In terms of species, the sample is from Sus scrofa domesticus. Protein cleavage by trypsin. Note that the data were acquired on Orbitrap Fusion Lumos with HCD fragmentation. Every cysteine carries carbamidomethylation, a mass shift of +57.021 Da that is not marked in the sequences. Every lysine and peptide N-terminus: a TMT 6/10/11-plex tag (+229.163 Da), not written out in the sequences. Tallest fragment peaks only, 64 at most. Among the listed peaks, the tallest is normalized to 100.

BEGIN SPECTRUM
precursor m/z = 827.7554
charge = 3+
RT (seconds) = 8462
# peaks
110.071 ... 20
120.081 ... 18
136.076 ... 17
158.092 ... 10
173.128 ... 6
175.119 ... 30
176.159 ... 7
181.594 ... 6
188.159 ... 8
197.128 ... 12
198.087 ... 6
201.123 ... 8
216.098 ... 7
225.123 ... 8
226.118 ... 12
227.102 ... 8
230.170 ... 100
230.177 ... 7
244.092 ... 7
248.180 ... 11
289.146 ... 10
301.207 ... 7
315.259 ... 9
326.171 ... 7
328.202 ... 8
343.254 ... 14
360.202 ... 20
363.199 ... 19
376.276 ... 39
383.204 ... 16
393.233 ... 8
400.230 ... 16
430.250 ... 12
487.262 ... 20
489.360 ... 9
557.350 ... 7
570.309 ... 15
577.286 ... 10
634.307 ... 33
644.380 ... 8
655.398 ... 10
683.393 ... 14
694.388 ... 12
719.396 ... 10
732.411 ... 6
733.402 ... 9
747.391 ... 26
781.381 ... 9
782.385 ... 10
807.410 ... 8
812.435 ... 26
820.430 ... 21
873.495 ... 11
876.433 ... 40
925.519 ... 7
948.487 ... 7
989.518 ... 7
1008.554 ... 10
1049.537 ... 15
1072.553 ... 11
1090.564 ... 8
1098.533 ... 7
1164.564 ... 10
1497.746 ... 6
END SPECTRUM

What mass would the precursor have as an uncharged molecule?
It is 2480.244 Da, since (m/z − 1.00728) × 3 gives that value.

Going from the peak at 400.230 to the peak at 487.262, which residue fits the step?
Taking the difference yields 87.032, in agreement with serine (S), residue mass 87.032.

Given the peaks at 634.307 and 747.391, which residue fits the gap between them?
Taking the difference yields 113.084, in agreement with leucine or isoleucine (L/I), residue mass 113.084.

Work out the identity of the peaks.
y1: 175.119
y3: 400.230
y4: 487.262
y6: 733.402
y7: 820.430
y8: 948.487
y9: 1049.537
y10: 1164.564
b1: 301.207
b2: 430.250
b3: 577.286
b4: 634.307
b5: 747.391
b6: 876.433
b7: 989.518
b8: 1090.564
y1-NH3: 158.092
y3-NH3: 383.204
b4-CH4SO: 570.309
b5-CH4SO: 683.393
b6-CH4SO: 812.435
b7-CH4SO: 925.519
b8-H2O: 1072.553
a5: 719.396
imm(F): 120.081
cleaved tag: 230.170

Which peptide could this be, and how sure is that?
AEM[Oxidation]GIELTVQDTQSVFSPQR
Conf.: near certain, 99%
Likely co-fragmented peptide: LVDSLDVGFDTSR (2+, m/z 826.94): y3 363.199, b3 557.350, b4 644.380, y7 781.381